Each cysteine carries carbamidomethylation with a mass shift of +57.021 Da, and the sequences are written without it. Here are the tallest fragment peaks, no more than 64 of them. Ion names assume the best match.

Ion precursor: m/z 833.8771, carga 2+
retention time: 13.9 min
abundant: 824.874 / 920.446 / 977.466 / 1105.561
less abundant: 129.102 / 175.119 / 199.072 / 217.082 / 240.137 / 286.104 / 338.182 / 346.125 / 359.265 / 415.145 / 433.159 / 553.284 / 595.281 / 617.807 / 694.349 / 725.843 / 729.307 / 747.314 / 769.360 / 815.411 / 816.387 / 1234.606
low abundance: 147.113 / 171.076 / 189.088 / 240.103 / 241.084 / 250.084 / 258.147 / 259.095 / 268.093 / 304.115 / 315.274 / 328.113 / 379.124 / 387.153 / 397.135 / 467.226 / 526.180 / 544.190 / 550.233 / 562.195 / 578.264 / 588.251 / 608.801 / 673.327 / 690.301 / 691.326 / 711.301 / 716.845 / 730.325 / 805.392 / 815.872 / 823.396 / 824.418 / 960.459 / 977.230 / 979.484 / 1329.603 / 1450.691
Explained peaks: [(175.119, "y1 +R"), (338.182, "y2 +Y"), (467.226, "y3 +E"), (595.281, "y4 +Q"), (694.349, "y5 +V"), (823.396, "y6 +E"), (920.446, "y7 +P"), (977.466, "y8 +G"), (1105.561, "y9 +K"), (553.284, "y9 2+"), (1234.606, "y10 +E"), (617.807, "y10 2+"), (1450.691, "y12 +SE"), (725.843, "y12 2+"), (769.360, "y13 2+ +S"), (217.082, "b2 +ES"), (304.115, "b3 +S"), (433.159, "b4 +E"), (562.195, "b5 +E"), (690.301, "b6 +K"), (747.314, "b7 +G"), (578.264, "y4-NH3"), (805.392, "y6-H2O"), (608.801, "y10-H2O 2+"), (673.327, "y11-H2O 2+"), (716.845, "y12-H2O 2+"), (199.072, "b2-H2O"), (286.104, "b3-H2O"), (415.145, "b4-H2O"), (544.190, "b5-H2O"), (729.307, "b7-H2O"), (189.088, "a2"), (824.874, "p-H2O 2+"), (258.147, "EK internal"), (328.113, "SEE-H2O internal"), (346.125, "SEE internal")]
First choice: ESSEEKGPEVQEYR (very strong)
Chemical formula: C69H107N19O29; Calculated monoisotopic mass: 1665.7482 Da; Mass error: -5.1 ppm; Share of listed intensity explained: 79%; Organism: Bos taurus; Precursor neutral mass: 1665.740 Da

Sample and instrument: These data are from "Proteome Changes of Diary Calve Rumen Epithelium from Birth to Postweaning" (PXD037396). The sample was prepared from Bos taurus. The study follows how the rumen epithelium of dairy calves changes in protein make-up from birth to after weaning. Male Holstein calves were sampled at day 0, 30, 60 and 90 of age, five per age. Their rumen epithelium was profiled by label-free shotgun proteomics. Sample conditions: strain: Holstein; material: rumen epithelium. Proteolysis: trypsin. Run on Q Exactive HF, fragmented with HCD.